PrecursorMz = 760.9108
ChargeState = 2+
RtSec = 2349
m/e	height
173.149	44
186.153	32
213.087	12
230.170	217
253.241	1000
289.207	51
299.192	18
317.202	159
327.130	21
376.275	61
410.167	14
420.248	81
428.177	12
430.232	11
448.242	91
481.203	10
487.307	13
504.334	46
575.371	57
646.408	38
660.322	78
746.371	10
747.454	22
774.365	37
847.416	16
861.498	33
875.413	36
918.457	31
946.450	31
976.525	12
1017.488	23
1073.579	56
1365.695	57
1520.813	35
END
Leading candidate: (+229.16)-SMPDNTAAQK(+229.16)
Confidence: very high
Chemical formula: C58[13C]8H111N15[15N]2O21S | Calculated mass: 1519.8070 Da | Mass error: +0.0 ppm | Cleavages seen: 9 of 9 | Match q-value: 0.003 | Neutral mass: 1519.807 Da | Specificity: one end was not made by the enzyme | Order taken from the database: none
Assigned peaks: tag ion 230.170, a1 289.207, b1 317.202, int. PDN 327.130, y1 376.275, a2 420.248, int. PDNT 428.177, b2-18 430.232, b2 448.242, y2-17 487.307, y2 504.334, y3 575.371, y4 646.408, b4 660.322, a5 746.371, y5 747.454, b5 774.365, a6 847.416, y6 861.498, b6 875.413, a7 918.457, b7 946.450, y7 976.525, b8 1017.488, y8 1073.579, p 1520.813

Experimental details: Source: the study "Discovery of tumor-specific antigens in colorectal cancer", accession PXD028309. Species sampled: Homo sapiens. Recorded for this sample: material: colon tissue (tumor and matched normal adjacent tissue); clinical group: colorectal cancer patient; extract: MHC class I immunoprecipitation (W6/32); tmt channels: normal adjacent tissue (126) and tumor (127N). Proteins were cut into peptides with trypsin. Instrument | Orbitrap Exploris 480.